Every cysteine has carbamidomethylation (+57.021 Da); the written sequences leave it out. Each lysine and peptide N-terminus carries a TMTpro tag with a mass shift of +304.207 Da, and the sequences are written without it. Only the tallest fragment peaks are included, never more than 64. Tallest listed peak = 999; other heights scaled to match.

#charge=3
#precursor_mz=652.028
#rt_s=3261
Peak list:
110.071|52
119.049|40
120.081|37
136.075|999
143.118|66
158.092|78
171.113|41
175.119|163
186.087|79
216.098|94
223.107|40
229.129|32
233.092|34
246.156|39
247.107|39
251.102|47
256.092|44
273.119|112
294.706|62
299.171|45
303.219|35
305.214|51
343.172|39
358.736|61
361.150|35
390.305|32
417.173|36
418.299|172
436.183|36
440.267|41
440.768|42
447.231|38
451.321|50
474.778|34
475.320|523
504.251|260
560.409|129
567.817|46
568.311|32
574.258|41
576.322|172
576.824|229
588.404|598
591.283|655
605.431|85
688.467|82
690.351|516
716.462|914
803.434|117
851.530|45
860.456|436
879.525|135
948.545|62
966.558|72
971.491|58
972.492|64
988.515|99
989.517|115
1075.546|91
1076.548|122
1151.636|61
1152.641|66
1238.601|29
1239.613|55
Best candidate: LGLQYSQGLVSGSNAR
Match confidence: 99%
Modified residues: only the fixed ones; Formula: C78[13C]7H141N23[15N]2O27; Calculated mass: 1953.0604 Da; Bond coverage: 14 of 15; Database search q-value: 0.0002; Protein match: Translation initiation factor eIF2B subunit delta (EIF2B4, Q9UI10); Location: 210-225; Taxon: Homo sapiens; Observed mass: 1953.062 Da
Fragment matches:
136.075  imm Y
716.462  b4
591.283  y6
588.404  b3
475.320  b2
690.351  y7
860.456  y9
504.251  y5
418.299  b1
175.119  y1
879.525  b5
560.409  a3
1076.548  y11 isotope
803.434  y8
989.517  y10 isotope
273.119  int. SQG
988.515  y10
216.098  int. SQ
1075.546  y11
688.467  a4
186.087  int. QG
158.092  y1-NH3
966.558  b6
143.118  int. GL-CO
1152.641  b8 isotope
972.492  y10-NH3 isotope
948.545  b6-H2O
1151.636  b8
971.491  y10-NH3
305.214  tag ion
251.102  int. YS
851.530  a5
299.171  int. GLQ
574.258  y6-NH3
171.113  int. GL
223.107  int. YS-CO
246.156  y2
343.172  y3-NH3
447.231  y4
436.183  int. YSQG
233.092  int. YS-H2O
229.129  y2-NH3
390.305  a1
1238.601  y12

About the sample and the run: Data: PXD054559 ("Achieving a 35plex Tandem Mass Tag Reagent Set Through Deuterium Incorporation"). organism=Homo sapiens. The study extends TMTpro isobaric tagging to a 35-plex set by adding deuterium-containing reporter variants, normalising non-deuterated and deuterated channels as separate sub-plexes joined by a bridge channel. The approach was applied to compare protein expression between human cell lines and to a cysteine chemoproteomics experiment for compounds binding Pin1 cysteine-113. The proteins had been digested by trypsin. Precursor fragmentation: HCD.